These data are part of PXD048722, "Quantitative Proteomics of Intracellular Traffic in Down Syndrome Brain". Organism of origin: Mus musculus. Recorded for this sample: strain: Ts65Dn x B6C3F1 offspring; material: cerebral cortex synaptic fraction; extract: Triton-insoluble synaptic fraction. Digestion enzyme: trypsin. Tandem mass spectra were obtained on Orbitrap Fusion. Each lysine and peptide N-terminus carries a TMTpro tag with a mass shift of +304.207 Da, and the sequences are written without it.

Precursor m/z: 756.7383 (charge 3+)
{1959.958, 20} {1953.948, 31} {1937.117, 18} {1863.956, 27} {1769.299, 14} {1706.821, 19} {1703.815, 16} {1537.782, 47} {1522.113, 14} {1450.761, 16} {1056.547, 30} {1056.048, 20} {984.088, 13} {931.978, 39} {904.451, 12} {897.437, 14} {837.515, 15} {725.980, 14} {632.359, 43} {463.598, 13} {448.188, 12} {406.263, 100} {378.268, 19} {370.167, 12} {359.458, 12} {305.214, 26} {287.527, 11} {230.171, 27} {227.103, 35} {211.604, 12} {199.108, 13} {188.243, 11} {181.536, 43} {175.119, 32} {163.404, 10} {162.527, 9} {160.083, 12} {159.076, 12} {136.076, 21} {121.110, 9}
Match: TPEVSGYTYEKTER
Estimated confidence: 90%
Modifications: only the fixed ones; Elemental formula: C88[13C]14H160N20[15N]4O33; Share of listed intensity explained: 41%; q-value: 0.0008; Protein's organism: Mus musculus
Ions assigned:
Imm-Y 136.076
y1+ 175.119
whole tag 305.214
a1+ 378.268
b1+ 406.263
b3+ 632.359
y4+ 837.515
y13++ 931.978
y9+ 1450.761
y10+ 1537.782